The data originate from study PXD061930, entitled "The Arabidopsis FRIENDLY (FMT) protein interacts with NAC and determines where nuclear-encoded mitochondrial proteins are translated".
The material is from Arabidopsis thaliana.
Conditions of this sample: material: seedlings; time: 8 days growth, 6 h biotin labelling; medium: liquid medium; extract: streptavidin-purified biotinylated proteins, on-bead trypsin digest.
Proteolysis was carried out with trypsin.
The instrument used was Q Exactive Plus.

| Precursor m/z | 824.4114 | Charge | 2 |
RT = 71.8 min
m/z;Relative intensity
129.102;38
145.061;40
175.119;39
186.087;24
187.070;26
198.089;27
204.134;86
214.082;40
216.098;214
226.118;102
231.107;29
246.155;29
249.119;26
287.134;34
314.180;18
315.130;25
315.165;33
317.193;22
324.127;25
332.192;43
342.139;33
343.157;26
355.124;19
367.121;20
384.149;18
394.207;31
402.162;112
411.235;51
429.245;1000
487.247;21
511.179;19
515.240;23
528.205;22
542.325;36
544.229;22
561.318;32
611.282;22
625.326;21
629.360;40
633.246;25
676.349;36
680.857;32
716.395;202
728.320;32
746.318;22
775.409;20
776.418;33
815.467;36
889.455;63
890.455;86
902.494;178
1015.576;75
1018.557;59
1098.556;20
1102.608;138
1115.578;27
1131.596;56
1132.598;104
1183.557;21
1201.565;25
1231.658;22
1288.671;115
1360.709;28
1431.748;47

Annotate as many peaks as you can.
129.102 → y(1)-H2O
145.061 → b(2)
186.087 → int(QG)
187.070 → int(GE)
204.134 → y(2)
214.082 → b(3)-H2O
226.118 → int(PQ)
314.180 → y(3)-H2O
315.130 → int(QGE)
315.165 → y(3)-NH3
332.192 → y(3)
342.139 → b(4)-H2O
411.235 → y(4)-H2O
429.245 → y(4)
528.205 → b(6)-H2O
542.325 → y(5)
629.360 → y(6)
633.246 → b(7)
716.395 → y(7)
728.320 → b(8)-H2O
815.467 → y(8)
902.494 → y(9)
1015.576 → y(10)
1102.608 → y(11)
1201.565 → b(13)-H2O
1231.658 → y(12)
1288.671 → y(13)

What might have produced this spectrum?
1. GSSQGESLSVSSIPQGK: 0.99
Looks chimeric with: SQADINKNVDMIAAR, charge 2, m/z 823.42; its peaks: y(1) 175.119, b(2) 216.098, y(2) 246.155, b(3) 287.134, y(3) 317.193, b(4) 402.162, y(5) 561.318, y(7) 775.409, y(8) 889.455, y(10) 1131.596